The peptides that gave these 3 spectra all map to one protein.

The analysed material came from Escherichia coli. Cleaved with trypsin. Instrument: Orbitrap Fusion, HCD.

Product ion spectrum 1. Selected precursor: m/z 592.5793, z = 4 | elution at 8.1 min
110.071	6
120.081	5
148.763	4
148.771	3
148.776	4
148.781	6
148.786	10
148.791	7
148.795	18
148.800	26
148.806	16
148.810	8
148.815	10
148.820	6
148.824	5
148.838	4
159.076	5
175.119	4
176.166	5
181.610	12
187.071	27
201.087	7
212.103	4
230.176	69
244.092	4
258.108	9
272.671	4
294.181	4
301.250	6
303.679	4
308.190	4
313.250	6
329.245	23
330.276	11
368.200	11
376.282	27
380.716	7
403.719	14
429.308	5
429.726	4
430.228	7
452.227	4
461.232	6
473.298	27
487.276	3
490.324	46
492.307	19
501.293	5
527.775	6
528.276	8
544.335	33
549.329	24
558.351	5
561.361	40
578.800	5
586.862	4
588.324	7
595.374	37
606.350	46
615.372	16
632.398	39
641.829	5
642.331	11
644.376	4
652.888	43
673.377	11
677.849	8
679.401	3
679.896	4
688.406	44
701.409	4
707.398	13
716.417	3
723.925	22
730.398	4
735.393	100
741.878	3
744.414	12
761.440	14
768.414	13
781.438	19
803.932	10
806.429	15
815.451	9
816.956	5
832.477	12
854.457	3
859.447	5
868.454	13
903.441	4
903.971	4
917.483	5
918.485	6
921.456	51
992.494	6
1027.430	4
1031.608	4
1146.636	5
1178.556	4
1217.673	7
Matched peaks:
376.282 → y1
490.324 → y2
561.361 → y3
632.398 → y4
761.440 → y5
832.477 → y6
595.374 → y7 2+
652.888 → y8 2+
688.406 → y9 2+
723.925 → y10 2+
781.438 → y11 2+
816.956 → y12 2+
329.245 → b1
492.307 → b2
549.329 → b3
606.350 → b4
735.393 → b5
806.429 → b6
921.456 → b7
992.494 → b8
1178.556 → b10
768.414 → b11 2+
803.932 → b12 2+
868.454 → b13 2+
903.971 → b14 2+
473.298 → y2-NH3
544.335 → y3-NH3
272.671 → y3-NH3 2+
615.372 → y4-NH3
308.190 → y4-NH3 2+
744.414 → y5-NH3
815.451 → y6-NH3
586.862 → y7-NH3 2+
644.376 → y8-NH3 2+
679.401 → y9-H2O 2+
679.896 → y9-NH3 2+
903.441 → b7-H2O
859.447 → b13-H2O 2+
301.250 → a1
707.398 → a5
588.324 → parent-NH3 4+
159.076 → int GE-CO
187.071 → int GE
201.087 → int EA
244.092 → int GGE
258.108 → int GEA
429.308 → int K[+229.1629]A
558.351 → int K[+229.1629]AE
673.377 → int DK[+229.1629]AE
Possible identities:
1) [+229.1629]-VYGGEADAADK[+229.1629]AEAANK[+229.1629]	near certain, 99%

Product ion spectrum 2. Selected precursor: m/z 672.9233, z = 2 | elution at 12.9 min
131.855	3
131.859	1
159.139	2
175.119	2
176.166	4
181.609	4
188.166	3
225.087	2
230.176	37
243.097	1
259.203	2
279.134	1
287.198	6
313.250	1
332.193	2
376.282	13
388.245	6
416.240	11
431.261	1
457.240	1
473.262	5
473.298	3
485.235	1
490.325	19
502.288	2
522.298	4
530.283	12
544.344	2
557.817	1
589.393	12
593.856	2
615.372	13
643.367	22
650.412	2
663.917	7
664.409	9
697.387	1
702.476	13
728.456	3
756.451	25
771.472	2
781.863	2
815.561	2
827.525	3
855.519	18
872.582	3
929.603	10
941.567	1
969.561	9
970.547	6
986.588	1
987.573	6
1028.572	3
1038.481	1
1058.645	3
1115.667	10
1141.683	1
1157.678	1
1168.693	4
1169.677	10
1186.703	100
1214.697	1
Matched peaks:
376.282 → y1
490.325 → y2
589.393 → y3
702.476 → y4
815.561 → y5
872.582 → y6
929.603 → y7
1058.645 → y8
287.198 → b1
416.240 → b2
473.262 → b3
530.283 → b4
643.367 → b5
756.451 → b6
855.519 → b7
969.561 → b8
473.298 → y2-NH3
259.203 → a1
388.245 → a2
502.288 → a4
615.372 → a5
728.456 → a6
827.525 → a7
941.567 → a8
663.917 → parent-H2O 2+
664.409 → parent-NH3 2+
Possible identities:
1) [+229.1629]-GEGGILVNK[+229.1629]	near certain, 99%

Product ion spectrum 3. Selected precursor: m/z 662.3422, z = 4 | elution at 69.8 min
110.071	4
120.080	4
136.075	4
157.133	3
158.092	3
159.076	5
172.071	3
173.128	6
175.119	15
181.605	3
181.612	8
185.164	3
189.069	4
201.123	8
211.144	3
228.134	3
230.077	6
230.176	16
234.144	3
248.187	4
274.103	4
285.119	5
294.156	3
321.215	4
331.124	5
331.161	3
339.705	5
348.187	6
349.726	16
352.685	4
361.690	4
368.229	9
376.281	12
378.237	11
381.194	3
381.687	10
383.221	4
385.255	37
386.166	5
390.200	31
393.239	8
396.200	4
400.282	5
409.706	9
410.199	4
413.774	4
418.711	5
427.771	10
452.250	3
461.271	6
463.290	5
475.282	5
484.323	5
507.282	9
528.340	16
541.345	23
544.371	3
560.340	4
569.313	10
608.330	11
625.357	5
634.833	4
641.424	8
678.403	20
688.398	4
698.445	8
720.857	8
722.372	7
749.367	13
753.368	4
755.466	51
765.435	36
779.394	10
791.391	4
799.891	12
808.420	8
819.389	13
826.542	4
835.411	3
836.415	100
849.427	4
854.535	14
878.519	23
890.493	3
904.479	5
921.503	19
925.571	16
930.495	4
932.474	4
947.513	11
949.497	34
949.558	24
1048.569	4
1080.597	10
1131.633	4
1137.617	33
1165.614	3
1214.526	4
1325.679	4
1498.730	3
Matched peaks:
175.119 → y1
385.255 → y3
484.323 → y4
541.345 → y5
678.403 → y6
339.705 → y6 2+
765.435 → y7
383.221 → y7 2+
878.519 → y8
949.558 → y9
475.282 → y9 2+
1080.597 → y10
1137.617 → y11
569.313 → y11 2+
634.833 → y12 2+
1325.679 → y13
720.857 → y14 2+
749.367 → y15 2+
799.891 → y16 2+
849.427 → y17 2+
722.372 → b4
779.394 → b5
836.415 → b6
949.497 → b7
1048.569 → b8
158.092 → y1-NH3
368.229 → y3-NH3
819.389 → b6-NH3
932.474 → b7-NH3
921.503 → a7
159.076 → int TG
172.071 → int NG
173.128 → int VT-CO
189.069 → int GM
201.123 → int VT
211.144 → int PL
228.134 → int GGI
230.077 → int GDG
274.103 → int TGD
294.156 → int HGV
331.124 → int TGDG
110.071 → immonium H
136.075 → immonium Y
Possible identities:
1) [+229.1629]-YNTNGGIVTGDGMGMALSHGVPLR	near certain, 99%

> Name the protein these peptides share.
Fumarate reductase flavoprotein subunit (frdA, P00363).

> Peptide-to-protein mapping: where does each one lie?
YNTNGGIVTGDGMGMALSHGVPLR (202-225), GEGGILVNK (250-258), VYGGEADAADKAEAANK (580-596).

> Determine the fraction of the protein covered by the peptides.
That is 50 of 602 residues, so 8%.